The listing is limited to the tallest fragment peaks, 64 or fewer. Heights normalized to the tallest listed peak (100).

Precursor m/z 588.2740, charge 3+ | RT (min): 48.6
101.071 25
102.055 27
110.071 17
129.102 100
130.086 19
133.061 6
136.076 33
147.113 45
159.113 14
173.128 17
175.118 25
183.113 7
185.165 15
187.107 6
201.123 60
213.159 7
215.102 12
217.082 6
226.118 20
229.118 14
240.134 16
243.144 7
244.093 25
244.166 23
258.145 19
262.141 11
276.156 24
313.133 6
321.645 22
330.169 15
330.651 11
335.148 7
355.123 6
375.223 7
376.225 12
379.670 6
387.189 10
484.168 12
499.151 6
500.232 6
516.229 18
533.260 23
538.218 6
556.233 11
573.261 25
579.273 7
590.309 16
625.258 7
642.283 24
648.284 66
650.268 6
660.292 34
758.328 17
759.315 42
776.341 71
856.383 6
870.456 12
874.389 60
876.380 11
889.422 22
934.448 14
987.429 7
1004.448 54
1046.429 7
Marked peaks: 147.113 -> y1, 276.156 -> y2, 533.260 -> y4, 648.284 -> y5, 776.341 -> y6, 889.422 -> y7, 1004.448 -> y8, 243.144 -> b2, 573.261 -> b5, 660.292 -> b6, 330.651 -> b6++, 874.389 -> b8, 129.102 -> y1-H2O, 130.086 -> y1-NH3, 258.145 -> y2-H2O, 387.189 -> y3-H2O, 516.229 -> y4-NH3, 758.328 -> y6-H2O, 759.315 -> y6-NH3, 379.670 -> y6-H2O++, 987.429 -> y8-NH3, 226.118 -> b2-NH3, 556.233 -> b5-NH3, 642.283 -> b6-H2O, 321.645 -> b6-H2O++, 856.383 -> b8-H2O, 159.113 -> SV-CO internal, 187.107 -> SV internal, 201.123 -> DI-CO internal, 215.102 -> VD internal, 217.082 -> ES internal, 229.118 -> DI internal, 244.093 -> NE internal, 101.071 -> imm Q, 102.055 -> imm E
Match: NKSNESVDIQDQEEK - 0.99
Molecular formula: C70H115N21O32; Monoisotopic mass: 1761.8017 Da; Intensity explained: 74%; Protein match: Telomere-associated protein RIF1 (RIF1, Q5UIP0); Taxon: Homo sapiens; Observed mass: 1761.800 Da

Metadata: Material from Homo sapiens was analysed. Protease: trypsin. Fragmentation was carried out by HCD.